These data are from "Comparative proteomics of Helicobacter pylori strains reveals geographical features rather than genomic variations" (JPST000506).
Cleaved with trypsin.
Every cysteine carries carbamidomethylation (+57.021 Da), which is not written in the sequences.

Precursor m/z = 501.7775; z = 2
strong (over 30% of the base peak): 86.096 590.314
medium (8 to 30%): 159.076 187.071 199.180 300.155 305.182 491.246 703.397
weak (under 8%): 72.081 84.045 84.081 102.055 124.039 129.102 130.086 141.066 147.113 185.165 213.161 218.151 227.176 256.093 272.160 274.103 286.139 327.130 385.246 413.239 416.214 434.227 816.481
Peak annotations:
y(1) +K: 147.113
y(2) +A: 218.151
y(3) +S: 305.182
y(4) +E: 434.227
y(5) +G: 491.246
y(6) +V: 590.314
y(7) +L: 703.397
y(8) +I: 816.481
b(2) +GE: 187.071
b(3) +I: 300.155
b(4) +L: 413.239
y(1)-18: 129.102
y(1)-17: 130.086
y(4)-18: 416.214
a(2): 159.076
a(3): 272.160
a(4): 385.246
int LV-28: 185.165
int IL-28: 199.180
int LV: 213.161
int IL: 227.176
int GES-18: 256.093
int GES: 274.103
int VGE: 286.139
V immonium: 72.081
E-18 immonium: 84.045
K-17 immonium: 84.081
L/I immonium: 86.096
E immonium: 102.055
First choice: GEILVGESAK
How sure: 99%
PTMs: none; Chemical formula: C43H75N11O16; Intensity explained: 97%; Cleavages seen: 8 of 9; Protein: Chaperone protein DnaK (dnaK, P55994); Residues: 46-55; Order taken from the database: G1-E2